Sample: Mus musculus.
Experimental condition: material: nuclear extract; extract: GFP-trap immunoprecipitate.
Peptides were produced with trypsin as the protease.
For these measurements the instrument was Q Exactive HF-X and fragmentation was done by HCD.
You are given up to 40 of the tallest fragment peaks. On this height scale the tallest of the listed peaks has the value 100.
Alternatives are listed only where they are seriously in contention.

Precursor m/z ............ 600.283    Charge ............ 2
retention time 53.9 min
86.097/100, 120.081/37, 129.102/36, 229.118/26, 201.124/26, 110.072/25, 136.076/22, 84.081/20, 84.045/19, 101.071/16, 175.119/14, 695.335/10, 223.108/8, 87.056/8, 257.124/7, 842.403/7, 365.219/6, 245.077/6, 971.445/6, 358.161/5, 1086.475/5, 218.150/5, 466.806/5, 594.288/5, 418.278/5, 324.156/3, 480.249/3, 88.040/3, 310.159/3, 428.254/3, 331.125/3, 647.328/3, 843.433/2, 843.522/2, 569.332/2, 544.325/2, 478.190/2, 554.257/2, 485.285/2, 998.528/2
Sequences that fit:
  LDEFTNDFAK, probability 99%
PTMs: none
Chemical formula: C54H78N12O19
Matched intensity: 73%
Bonds covered: 8 of 9
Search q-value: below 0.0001
Taxon: Mus musculus
Observed mass: 1198.551 Da
Residues the ladder does not order: A9-K10
Peak labels: 86.097 is immonium L/I; 120.081 is immonium F; 129.102 is y1-H2O; 229.118 is b2; 201.124 is a2; 84.081 is immonium K-NH3; 84.045 is immonium E-H2O; 695.335 is y6; 87.056 is immonium N; 842.403 is y7; 365.219 is y3; 245.077 is internal DE; 971.445 is y8; 358.161 is b3; 1086.475 is y9; 218.150 is y2; 594.288 is y5; 480.249 is y4; 88.040 is immonium D; 331.125 is internal TND; 478.190 is internal FTND